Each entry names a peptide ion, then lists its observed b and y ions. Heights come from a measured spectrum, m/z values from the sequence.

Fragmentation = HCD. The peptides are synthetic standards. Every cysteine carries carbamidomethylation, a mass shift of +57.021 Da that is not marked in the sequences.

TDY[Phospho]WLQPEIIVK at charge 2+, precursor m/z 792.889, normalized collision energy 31
BEGIN PEAKS
147.1128 [10] y1
217.0819 [15] b2
246.1812 [10] y2
359.2653 [14] y3
460.1116 [69] b3
472.3493 [9] y4
601.3920 [3] y5
646.1909 [30] b4
698.4447 [100] y6
759.2750 [17] b5
826.5033 [25] y7
887.3335 [8] b6
939.5873 [31] y8
1113.4288 [2] b8
1125.6666 [16] y9
1368.6963 [7] y10
END PEAKS

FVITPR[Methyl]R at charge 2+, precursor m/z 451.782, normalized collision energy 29
BEGIN PEAKS
175.1190 [53] y1
247.1441 [100] b2
272.1717 [20] y4^2
328.7137 [65] y5^2
360.2282 [9] b3
378.2480 [43] y6^2
442.2885 [43] y3
461.2758 [5] b4
543.3362 [39] y4
656.4202 [75] y5
728.4454 [12] b6
755.4886 [4] y6
END PEAKS

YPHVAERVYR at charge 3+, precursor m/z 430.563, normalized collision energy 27
BEGIN PEAKS
175.1190 [3] y1
261.1234 [10] b2
297.1795 [3] y4^2
397.2194 [20] y6^2
398.1823 [2] b3
437.2507 [2] y3
446.7536 [51] y7^2
515.2831 [100] y8^2
563.8094 [59] y9^2
END PEAKS

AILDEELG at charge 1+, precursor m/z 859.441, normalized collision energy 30
BEGIN PEAKS
185.1284 [100] b2
189.1234 [18] y2
298.2125 [34] b3
318.1660 [6] y3
413.2395 [69] b4
447.2086 [4] y4
542.2820 [32] b5
671.3246 [79] b6
675.3196 [4] y6
784.4087 [10] b7
END PEAKS

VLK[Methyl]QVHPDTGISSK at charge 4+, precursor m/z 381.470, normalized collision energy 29
BEGIN PEAKS
147.1128 [39] y1
161.0921 [7] y3^2
213.1598 [2] b2
217.6341 [1] y4^2
234.1448 [32] y2
321.1768 [100] y3
360.2318 [19] b6^2
408.7581 [2] b7^2
434.2609 [7] y4
466.2716 [31] b8^2
475.2683 [2] y13^3
483.3289 [9] b4
491.2824 [3] y5
516.7955 [14] b9^2
545.3062 [61] b10^2
582.3973 [12] b5
719.4563 [59] b6
END PEAKS

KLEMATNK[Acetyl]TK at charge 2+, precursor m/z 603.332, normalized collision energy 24
BEGIN PEAKS
147.1128 [9] y1
242.1863 [22] b2
248.1605 [10] y2
371.2289 [14] b3
418.2660 [5] y3
479.7549 [4] b8^2
502.2694 [9] b4
530.2788 [4] b9^2
532.3090 [8] y4
539.2841 [5] y9^2
573.3065 [10] b5
633.3566 [20] y5
674.3542 [1] b6
704.3937 [32] y6
788.3971 [2] b7
835.4342 [44] y7
958.5026 [9] b8
964.4768 [100] y8
1059.5503 [12] b9
1077.5609 [71] y9
END PEAKS

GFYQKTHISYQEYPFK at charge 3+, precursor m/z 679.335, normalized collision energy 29
BEGIN PEAKS
147.1128 [12] y1
205.0972 [19] b2
368.1605 [11] b3
391.2340 [35] y3
431.7140 [32] b7^2
487.7346 [3] y7^2
488.2560 [16] b8^2
531.7720 [12] b9^2
554.2973 [15] y4
613.3036 [5] b10^2
677.3329 [5] b11^2
683.3399 [6] y5
741.8542 [17] b12^2
770.8934 [19] y12^2
811.3985 [12] y6
823.3859 [13] b13^2
834.9227 [19] y13^2
862.4206 [24] b7
916.4543 [100] y14^2
974.4618 [19] y7
1061.4939 [51] y8
1174.5779 [12] y9
END PEAKS

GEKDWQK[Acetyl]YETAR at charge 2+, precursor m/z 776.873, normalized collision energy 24
BEGIN PEAKS
175.1190 [11] y1
187.0713 [2] b2
246.1561 [5] y2
315.1663 [5] b3
347.2037 [18] y3
430.1932 [38] b4
476.2463 [16] y4
562.2802 [1] y8^2
616.2725 [21] b5
639.3097 [34] y5
683.8411 [100] y10^2
744.3311 [13] b6
748.3624 [5] y11^2
809.4152 [43] y6
914.4366 [16] b7
937.4738 [47] y7
1077.5000 [8] b8
1123.5531 [46] y8
1206.5426 [13] b9
1238.5801 [67] y9
1307.5902 [3] b10
1366.6750 [2] y10
1378.6273 [6] b11
END PEAKS

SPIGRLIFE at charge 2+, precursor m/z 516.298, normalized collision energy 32
BEGIN PEAKS
148.0604 [33] y1
185.0921 [31] b2
295.1288 [48] y2
312.6950 [9] b6^2
369.2371 [5] b7^2
472.7818 [30] y8^2
511.2987 [13] b5
624.3828 [30] b6
734.4196 [100] y6
737.4669 [55] b7
847.5036 [79] y7
884.5353 [13] b8
944.5564 [9] y8
END PEAKS

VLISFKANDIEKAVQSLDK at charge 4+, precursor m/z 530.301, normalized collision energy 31
BEGIN PEAKS
147.1128 [18] y1
213.1598 [100] b2
262.1397 [25] y2
295.6609 [2] y5^2
326.2438 [5] b3
345.1951 [3] y6^2
375.2238 [8] y3
444.7611 [2] y8^2
462.2558 [46] y4
477.2732 [2] b13^3
509.2824 [3] y9^2
520.2860 [2] y14^3
565.8244 [3] y10^2
569.3088 [5] y15^3
590.3144 [58] y5
598.3195 [68] y16^3
623.3379 [13] y11^2
636.0142 [87] y17^3
673.7089 [16] y18^3
680.3594 [3] y12^2
689.3828 [61] y6
715.8779 [10] y13^2
760.4199 [86] y7
779.9254 [20] y14^2
853.4596 [29] y15^2
896.9756 [98] y16^2
953.5176 [5] y17^2
1017.5575 [7] y9
1245.6685 [2] y11
1430.7485 [3] y13
END PEAKS